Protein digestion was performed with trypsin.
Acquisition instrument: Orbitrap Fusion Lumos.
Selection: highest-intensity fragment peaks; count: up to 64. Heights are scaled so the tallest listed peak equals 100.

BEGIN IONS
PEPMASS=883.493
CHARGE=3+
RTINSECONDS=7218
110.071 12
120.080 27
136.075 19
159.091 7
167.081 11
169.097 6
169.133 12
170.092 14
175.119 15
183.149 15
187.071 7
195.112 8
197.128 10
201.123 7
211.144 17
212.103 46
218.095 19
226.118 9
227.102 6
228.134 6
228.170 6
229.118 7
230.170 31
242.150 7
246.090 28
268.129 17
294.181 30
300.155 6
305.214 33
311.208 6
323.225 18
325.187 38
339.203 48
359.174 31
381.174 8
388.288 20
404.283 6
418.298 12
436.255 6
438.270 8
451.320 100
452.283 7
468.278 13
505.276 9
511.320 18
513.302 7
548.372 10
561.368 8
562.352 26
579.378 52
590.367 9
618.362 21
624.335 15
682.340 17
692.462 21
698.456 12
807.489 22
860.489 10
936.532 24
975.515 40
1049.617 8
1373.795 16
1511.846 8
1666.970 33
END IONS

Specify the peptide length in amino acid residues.
21 amino acid residues.

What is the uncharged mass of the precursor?
Taking the proton mass 1.00728 off the m/z and then multiplying by 3 gives 2647.457 Da.

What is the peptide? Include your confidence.
NMLPSTPLQPPVPNLLEDIQK[TMTpro], probability 0.99

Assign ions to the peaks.
* 218.10 = a_2
* 246.09 = b_2
* 294.18 = internal PPV
* 305.21 = intact tag
* 325.19 = internal PNL
* 339.20 = internal PLQ
* 359.17 = b_3
* 436.26 = internal PLQP
* 438.27 = internal PNLL
* 451.32 = y_1
* 505.28 = internal PPVPN
* 561.37 = y_2-H2O
* 562.35 = y_2-NH3
* 579.38 = y_2
* 618.36 = internal PPVPNL
* 624.34 = internal PSTPLQ
* 682.34 = internal PNLLED
* 692.46 = y_3
* 807.49 = y_4
* 936.53 = y_5
* 1049.62 = y_6
* 1373.80 = y_9
* 1666.97 = y_12

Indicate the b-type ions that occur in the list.
b2 and b3.

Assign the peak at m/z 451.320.
The ion y_1 gives the peak at m/z 451.320; it corresponds to the last residue (K), charge 1+.

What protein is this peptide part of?
Protein transport protein Sec24A (Sec24a, Q3U2P1), residues 355 to 375.

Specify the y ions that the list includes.
y1, y2, y3, y4, y5, y6, y9 and y12.